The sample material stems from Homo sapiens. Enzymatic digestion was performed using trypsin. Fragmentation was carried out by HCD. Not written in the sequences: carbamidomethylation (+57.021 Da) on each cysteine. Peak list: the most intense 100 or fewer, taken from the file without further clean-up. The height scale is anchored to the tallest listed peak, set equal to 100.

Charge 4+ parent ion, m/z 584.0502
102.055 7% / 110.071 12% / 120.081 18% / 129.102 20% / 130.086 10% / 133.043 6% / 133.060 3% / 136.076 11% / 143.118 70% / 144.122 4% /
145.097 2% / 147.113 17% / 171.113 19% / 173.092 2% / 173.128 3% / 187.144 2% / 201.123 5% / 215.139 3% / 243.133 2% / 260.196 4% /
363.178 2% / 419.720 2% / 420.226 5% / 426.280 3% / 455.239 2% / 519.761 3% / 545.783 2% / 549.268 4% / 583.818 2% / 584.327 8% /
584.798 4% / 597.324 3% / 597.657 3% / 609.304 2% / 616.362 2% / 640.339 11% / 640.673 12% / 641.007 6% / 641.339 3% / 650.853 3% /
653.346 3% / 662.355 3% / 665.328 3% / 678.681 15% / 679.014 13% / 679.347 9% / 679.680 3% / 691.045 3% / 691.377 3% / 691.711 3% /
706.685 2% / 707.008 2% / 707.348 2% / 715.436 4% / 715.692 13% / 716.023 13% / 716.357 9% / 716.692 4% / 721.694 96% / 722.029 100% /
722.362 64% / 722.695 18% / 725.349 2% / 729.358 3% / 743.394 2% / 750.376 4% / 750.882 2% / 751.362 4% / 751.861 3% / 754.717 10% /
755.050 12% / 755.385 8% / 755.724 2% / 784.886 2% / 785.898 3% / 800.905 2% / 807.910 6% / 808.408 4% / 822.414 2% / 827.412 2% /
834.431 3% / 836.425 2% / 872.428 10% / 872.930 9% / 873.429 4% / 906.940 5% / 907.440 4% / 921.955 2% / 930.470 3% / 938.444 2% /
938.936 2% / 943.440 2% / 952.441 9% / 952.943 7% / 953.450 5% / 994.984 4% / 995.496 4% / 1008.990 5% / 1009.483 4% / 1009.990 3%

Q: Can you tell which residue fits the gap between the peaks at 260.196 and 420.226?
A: A gap of 160.030 fits cysteine (C) with carbamidomethylation, residue mass 160.031.

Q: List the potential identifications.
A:
* AVEDEATRGTRALEATIECIK (0.99)

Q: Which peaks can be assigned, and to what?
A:
102.055 imm. E
129.102 y1-H2O
130.086 y1-NH3
133.043 imm. C(cam)
143.118 a2
144.122 a2 isotope
145.097 internal AT-CO
147.113 y1
171.113 b2
173.092 internal AT
187.144 internal TI-CO
215.139 internal TI
243.133 internal LE
260.196 y2
420.226 y3
549.268 y4
597.324 y16 3+
597.657 y16 3+ isotope
640.339 y17 3+
640.673 y17 3+ isotope
641.007 y17 3+ 2nd isotope
641.339 y17 3+ 3rd isotope
662.355 y5
678.681 y18 3+
679.014 y18 3+ isotope
679.347 y18 3+ 2nd isotope
679.680 y18 3+ 3rd isotope
721.694 y19 3+
722.029 y19 3+ isotope
722.362 y19 3+ 2nd isotope
722.695 y19 3+ 3rd isotope
750.376 b14 2+
750.882 b14 2+ isotope
754.717 y20 3+
755.050 y20 3+ isotope
755.385 y20 3+ 2nd isotope
755.724 y20 3+ 3rd isotope
785.898 b15 2+
827.412 b16-H2O 2+
834.431 y7
836.425 b16 2+
1008.990 y18-NH3 2+
1009.483 y18-NH3 2+ isotope
1009.990 y18-NH3 2+ 2nd isotope

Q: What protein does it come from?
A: Talin-2 (TLN2, Q9Y4G6), residues 2135 to 2155.